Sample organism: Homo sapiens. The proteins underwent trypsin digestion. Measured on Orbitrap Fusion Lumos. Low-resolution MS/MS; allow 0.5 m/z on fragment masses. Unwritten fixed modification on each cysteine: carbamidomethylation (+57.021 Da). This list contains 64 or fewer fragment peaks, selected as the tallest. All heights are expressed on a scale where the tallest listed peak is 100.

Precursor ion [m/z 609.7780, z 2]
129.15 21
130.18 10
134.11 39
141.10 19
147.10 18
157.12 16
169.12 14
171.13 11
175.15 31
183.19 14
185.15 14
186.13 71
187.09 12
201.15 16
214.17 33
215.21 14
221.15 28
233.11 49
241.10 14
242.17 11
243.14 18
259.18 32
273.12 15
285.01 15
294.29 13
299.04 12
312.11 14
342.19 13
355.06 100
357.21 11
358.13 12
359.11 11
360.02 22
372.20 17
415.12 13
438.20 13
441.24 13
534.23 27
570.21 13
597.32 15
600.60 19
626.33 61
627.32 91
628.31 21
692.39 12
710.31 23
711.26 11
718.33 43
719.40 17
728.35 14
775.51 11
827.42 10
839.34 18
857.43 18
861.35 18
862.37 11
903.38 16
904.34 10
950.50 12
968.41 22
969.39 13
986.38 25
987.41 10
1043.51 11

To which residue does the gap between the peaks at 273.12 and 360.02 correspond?
Delta = 86.90; match: serine (S) (residue mass 87.03).

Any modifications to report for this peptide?
None.

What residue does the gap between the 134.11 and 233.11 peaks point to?
The interval measures 99.00 and matches valine (V), residue mass 99.07.

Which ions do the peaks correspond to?
- y1, 134.11
- y2, 233.11
- b3, 186.13
- b4, 273.12
- b5, 360.02
- b9, 728.35
- b10, 857.43
- b11, 986.38
- b5-H2O, 342.19
- b8-H2O, 597.32
- b9-H2O, 710.31
- b10-H2O, 839.34
- b11-H2O, 968.41
- b9-H2O iso1, 711.26
- b11-H2O iso1, 969.39
- b11 iso1, 987.41

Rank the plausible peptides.
GGASSGPTIEEVD
Reliability: 0.99
Alternatives: none close

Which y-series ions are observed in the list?
y1 and y2.